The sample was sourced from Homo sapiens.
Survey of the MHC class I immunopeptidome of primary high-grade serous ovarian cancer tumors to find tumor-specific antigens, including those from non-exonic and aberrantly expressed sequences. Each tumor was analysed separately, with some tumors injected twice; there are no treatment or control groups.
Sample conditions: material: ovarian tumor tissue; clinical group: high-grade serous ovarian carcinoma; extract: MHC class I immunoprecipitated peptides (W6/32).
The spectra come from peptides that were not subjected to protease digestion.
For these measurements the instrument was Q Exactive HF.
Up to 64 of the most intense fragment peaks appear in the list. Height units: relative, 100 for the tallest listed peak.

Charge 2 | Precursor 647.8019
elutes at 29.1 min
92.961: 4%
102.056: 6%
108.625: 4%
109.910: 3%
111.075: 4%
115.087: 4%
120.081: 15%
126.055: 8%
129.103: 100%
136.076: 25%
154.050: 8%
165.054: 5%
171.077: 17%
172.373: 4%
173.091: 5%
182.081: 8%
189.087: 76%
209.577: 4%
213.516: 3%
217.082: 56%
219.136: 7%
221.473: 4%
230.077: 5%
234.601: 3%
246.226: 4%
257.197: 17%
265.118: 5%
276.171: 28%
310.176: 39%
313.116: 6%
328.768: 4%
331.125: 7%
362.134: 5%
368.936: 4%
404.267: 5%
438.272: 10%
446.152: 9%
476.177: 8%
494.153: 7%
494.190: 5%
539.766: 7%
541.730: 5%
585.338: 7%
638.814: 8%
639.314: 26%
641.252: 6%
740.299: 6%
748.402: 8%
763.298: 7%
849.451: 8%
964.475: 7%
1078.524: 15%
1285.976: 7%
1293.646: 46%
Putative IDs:
#1 SENDTYFKKY [99%]
Theoretical neutral mass: 1293.5877 Da
Mass error: +1.2 ppm
Backbone bonds with an ion: 8 of 9
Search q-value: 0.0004
Protein match: Nesprin-2 (SYNE2, Q8WXH0)
Position in protein: 320-329
Precursor neutral mass: 1293.589 Da
Stretches of unproven order: S1-E2
What each peak is: 102.056 (imm. E); 120.081 (imm. F); 136.076 (imm. Y); 182.081 (y_1); 189.087 (a_2); 217.082 (b_2); 230.077 (internal ND); 257.197 (internal KK); 265.118 (internal TY); 276.171 (internal FK); 310.176 (y_2); 313.116 (b_3-H2O); 331.125 (b_3); 404.267 (internal FKK); 438.272 (y_3); 446.152 (b_4); 494.190 (internal NDTY); 539.766 (y_8^2+); 585.338 (y_4); 748.402 (y_5); 849.451 (y_6); 964.475 (y_7); 1078.524 (y_8)